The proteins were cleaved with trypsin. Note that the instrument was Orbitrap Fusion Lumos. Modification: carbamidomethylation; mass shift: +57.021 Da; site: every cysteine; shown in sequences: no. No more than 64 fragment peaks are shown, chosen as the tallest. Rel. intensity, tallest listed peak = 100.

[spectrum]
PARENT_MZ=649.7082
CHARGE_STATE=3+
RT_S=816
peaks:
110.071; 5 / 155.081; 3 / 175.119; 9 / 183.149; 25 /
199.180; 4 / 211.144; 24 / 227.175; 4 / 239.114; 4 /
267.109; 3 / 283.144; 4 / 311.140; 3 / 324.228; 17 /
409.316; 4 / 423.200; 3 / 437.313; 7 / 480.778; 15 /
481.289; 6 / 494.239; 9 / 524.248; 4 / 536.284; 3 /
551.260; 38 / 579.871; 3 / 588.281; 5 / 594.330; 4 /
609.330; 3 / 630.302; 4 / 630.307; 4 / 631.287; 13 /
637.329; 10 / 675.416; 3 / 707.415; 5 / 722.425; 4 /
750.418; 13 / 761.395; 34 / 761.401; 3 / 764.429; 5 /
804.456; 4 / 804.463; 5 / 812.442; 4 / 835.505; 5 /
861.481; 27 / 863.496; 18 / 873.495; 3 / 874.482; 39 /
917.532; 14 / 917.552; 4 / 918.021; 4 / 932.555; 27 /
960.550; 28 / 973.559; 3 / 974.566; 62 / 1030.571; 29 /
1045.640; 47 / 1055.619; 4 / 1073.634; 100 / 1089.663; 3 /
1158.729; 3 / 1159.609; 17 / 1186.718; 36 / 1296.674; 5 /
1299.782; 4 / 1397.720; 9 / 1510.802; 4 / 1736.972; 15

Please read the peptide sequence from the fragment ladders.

Precursor at m/z 649.7082 and 3+, hence neutral mass 1946.103 Da.

With water plus a proton (19.018) as the starting point, the y ladder from the C-terminus reads:
y1 175.119: +156.101 = R
y? 494.239: +319.120 = a gap, not read here
y? 551.260: +57.021 = G
y? 761.395: +210.135 = possibly L/I + P
y? 874.482: +113.087 = L/I
y? 1030.571: +156.089 = possibly R, or G + V
y? 1159.609: +129.038 = E
y? 1296.674: +137.065 = H
y? 1397.720: +101.046 = T
y? 1510.802: +113.082 = L/I
y? 1736.972: +226.170 = possibly L/I + L/I
From the final y ion to the full peptide (MH+): 210.14 = possibly L/I + P

Beginning at a proton (1.007), read the b ions from the N-terminus:
b2 211.144: +210.137 = possibly L/I + P
b3 324.228: +113.084 = L/I
b4 437.313: +113.085 = L/I
b? 917.552: +480.239 = a gap, not read here
b? 974.566: +57.014 = G
b? 1073.634: +99.068 = V
b? 1186.718: +113.084 = L/I

Result: <210.137>LLLTHEGVL<210.135>G<319.120>R, incomplete where a mass is shown. L stands for leucine or isoleucine, which have the same mass.

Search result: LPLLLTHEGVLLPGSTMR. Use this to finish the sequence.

210.137 Da is LP, whose residues add up to 210.137.
210.135 Da is LP, whose residues add up to 210.137.
319.120 Da is STM, whose residues add up to 319.120.
The whole peptide comes to 1946.102 Da, against 1946.103 measured.

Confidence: 0.99
Annotated peaks:
imm. H 110.071
PG internal 155.081
y1 175.119
a2 183.149
LL-CO internal 199.180
b2 211.144
LL internal 227.175
TH internal 239.114
HE internal 267.109
b3 324.228
a4 409.316
HEGV internal 423.200
b4 437.313
y4 494.239
y5 551.260
y6-H2O 630.302
y6-NH3 631.287
PLLLTH internal 675.416
y7 761.395
y15^2 812.442
y8 874.482
b8 917.552
b9 974.566
y10 1030.571
a10 1045.640
b10-H2O 1055.619
b10 1073.634
a11 1158.729
y11 1159.609
b11 1186.718
y12 1296.674
y13 1397.720
y14 1510.802
y16 1736.972